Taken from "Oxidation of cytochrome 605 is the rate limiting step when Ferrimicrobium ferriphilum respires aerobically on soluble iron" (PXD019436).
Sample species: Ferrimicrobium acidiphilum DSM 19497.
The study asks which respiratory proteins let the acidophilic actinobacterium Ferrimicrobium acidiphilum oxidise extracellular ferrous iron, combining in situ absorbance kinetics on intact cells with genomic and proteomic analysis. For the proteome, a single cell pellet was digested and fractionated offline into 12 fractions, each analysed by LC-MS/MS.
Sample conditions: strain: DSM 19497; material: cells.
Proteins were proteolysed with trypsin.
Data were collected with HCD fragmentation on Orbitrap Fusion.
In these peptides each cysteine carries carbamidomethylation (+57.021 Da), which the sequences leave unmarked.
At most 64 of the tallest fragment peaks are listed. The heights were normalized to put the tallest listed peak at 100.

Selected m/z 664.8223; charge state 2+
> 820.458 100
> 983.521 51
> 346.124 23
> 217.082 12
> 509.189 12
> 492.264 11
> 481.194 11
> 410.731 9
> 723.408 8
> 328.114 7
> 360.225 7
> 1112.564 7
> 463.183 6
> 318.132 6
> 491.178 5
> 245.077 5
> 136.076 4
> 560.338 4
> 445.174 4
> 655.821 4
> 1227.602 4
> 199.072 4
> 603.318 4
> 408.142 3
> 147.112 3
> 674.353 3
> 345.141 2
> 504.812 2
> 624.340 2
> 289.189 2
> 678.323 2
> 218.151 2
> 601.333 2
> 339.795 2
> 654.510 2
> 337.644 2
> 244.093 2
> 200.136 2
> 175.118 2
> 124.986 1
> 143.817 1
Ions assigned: 147.11 y1, 218.15 y2, 289.19 y3, 360.23 y4, 560.34 y6, 723.41 y7, 820.46 y8, 410.73 y8(2+), 983.52 y9, 492.26 y9(2+), 1112.56 y10, 1227.60 y11, 217.08 b2, 346.12 b3, 509.19 b4, 199.07 b2-H2O, 328.11 b3-H2O, 491.18 b4-H2O, 318.13 a3, 481.19 a4, 655.82 parent-H2O(2+), 245.08 internal N[+0.9840]Q[+0.9840], 408.14 internal N[+0.9840]Q[+0.9840]Y, 603.32 internal PYSIAA, 136.08 Imm-Y
Top hit: TN[+0.9840]Q[+0.9840]YPYSIAAAK (confidence 98%)
Elemental formula: C60H89N13O21
Share of listed intensity explained: 89%
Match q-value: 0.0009
From protein: Bacterial extracellular solute-binding protein (FEAC_09250, A0A0D8FVB3)
Position in protein: 400-411
Protein's organism: Ferrimicrobium acidiphilum